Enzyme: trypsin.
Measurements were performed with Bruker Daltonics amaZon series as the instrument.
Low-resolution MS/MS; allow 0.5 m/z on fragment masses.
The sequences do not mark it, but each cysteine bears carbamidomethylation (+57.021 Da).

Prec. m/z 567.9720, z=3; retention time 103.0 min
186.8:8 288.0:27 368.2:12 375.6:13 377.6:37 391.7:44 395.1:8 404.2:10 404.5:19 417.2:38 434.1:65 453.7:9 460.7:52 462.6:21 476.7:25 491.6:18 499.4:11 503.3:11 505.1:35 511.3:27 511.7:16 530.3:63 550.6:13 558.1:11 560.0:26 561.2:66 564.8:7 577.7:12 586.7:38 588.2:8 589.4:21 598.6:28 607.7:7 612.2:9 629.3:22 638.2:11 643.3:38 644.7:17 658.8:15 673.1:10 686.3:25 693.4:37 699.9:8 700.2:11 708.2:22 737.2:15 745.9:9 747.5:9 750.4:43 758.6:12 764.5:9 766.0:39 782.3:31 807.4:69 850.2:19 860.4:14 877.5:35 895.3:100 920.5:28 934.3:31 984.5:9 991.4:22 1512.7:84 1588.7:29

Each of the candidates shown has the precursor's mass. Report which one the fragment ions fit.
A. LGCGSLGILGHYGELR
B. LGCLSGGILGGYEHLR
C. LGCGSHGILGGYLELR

The answer is LGCGSHGILGGYLELR, option C.

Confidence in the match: 99%
Peak labels:
375.6  y6++
391.7  b8++
404.2  y7++ or y11-H2O+++
417.2  y3
460.7  y8++
476.7  b10++
505.1  b11++
511.3  y14+++
530.3  y4
577.7  b12-H2O++
586.7  b12++
612.2  b6
643.3  b13++
686.3  y13++
693.4  y5
708.2  b14++
750.4  y6
764.5  b15++
782.3  b8
807.4  y7
895.3  b9
920.5  y8
991.4  b11-H2O
1588.7  y15